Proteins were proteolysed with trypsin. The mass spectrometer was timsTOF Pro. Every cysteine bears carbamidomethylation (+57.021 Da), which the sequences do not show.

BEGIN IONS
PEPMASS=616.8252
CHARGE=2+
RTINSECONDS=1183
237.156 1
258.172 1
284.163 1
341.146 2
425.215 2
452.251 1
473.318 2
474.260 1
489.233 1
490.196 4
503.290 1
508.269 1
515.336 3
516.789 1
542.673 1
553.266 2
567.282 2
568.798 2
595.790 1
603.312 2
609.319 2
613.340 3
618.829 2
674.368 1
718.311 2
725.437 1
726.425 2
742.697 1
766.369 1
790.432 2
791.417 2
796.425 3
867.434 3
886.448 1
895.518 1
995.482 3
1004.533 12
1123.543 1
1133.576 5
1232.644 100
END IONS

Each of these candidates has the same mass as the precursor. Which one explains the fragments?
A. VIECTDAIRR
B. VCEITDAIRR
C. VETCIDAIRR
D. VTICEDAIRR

C = VETCIDAIRR. Matched b and y ion counts: 4 for A, 4 for B, 7 for C and 4 for D.

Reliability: high, 99%
Peak labels: y7^2 at 452.25 | b4 at 490.20 | y4 at 515.34 | y9^2 at 567.28 | y5-17 at 613.34 | b6 at 718.31 | y6-18 at 725.44 | y6-17 at 726.43 | y7-17 at 886.45 | y8 at 1004.53 | y9 at 1133.58 | precursor at 1232.64